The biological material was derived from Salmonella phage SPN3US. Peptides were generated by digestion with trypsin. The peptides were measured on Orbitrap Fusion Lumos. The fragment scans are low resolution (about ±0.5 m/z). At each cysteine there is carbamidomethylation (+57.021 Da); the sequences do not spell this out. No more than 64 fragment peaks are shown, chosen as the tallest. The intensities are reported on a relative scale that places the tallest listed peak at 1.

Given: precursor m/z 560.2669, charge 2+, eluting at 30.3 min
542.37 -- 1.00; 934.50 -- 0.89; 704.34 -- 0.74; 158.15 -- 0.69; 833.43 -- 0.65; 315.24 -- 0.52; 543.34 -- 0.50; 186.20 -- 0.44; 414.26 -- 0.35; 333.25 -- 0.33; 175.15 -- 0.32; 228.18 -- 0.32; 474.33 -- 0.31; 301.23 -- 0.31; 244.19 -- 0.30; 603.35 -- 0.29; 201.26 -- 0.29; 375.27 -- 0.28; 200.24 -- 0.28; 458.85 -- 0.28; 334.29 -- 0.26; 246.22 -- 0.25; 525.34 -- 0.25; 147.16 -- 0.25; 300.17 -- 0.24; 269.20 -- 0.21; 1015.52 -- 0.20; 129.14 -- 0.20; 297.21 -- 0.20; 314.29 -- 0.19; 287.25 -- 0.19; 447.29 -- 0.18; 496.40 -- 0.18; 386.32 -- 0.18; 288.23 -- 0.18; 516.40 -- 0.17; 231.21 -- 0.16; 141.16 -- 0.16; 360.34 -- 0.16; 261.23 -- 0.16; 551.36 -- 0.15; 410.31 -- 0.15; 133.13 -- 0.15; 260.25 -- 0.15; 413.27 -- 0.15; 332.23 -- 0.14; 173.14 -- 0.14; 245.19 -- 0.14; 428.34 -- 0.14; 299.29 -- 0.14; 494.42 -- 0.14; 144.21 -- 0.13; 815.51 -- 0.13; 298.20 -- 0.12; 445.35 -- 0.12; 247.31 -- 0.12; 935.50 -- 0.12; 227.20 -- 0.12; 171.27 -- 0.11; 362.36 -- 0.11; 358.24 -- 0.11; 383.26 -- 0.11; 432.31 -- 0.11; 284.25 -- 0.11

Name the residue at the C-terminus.
Residue: arginine (R).

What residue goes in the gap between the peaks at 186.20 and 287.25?
The peaks are 101.05 apart, matching threonine (T) with residue mass 101.05.

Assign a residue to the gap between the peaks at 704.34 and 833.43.
The spacing comes out at 129.09. That corresponds to glutamate (E), residue mass 129.04.

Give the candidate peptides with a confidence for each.
NATETEVAER
Match confidence: 99%
Not ruled out: -

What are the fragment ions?
158.15 → a2
175.15 → y1
186.20 → b2
269.20 → b3-H2O
287.25 → b3
358.24 → y3-NH3
375.27 → y3
474.33 → y4
551.36 → precursor-H2O^2
603.35 → y5
704.34 → y6
833.43 → y7
934.50 → y8
935.50 → y8 isotope

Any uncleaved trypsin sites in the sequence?
No missed cleavages.